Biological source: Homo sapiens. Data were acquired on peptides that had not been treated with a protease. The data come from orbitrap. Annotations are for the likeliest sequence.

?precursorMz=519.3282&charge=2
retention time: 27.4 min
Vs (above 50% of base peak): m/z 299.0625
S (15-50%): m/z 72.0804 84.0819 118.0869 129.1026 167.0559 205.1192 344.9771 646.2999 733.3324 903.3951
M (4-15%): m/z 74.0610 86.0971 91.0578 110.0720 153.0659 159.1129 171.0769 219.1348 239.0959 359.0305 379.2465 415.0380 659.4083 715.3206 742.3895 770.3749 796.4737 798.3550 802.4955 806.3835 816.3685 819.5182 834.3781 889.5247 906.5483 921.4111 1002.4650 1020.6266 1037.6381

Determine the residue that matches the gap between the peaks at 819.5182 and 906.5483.
Observed difference: 87.0301. Matching residue: serine (S). Residue mass: 87.0320.

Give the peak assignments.
y2 +SI = 219.1348 | y6 = 659.4083 | y7 +H = 796.4737 | b3 +KLH = 379.2465 | b7 = 819.5182 | b8 +S = 906.5483 | b7-17 = 802.4955 | b8-17 = 889.5247 | immonium V = 72.0804 | immonium K-17 = 84.0819 | immonium L/I = 86.0971 | immonium H = 110.0720

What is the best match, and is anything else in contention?
1. KLHKVVNSI 0.99

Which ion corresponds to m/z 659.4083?
The annotation at m/z 659.4083 is y6, which stands for the last 6 residues (KVVNSI), charge 1+.

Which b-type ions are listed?
b3, b7 and b8.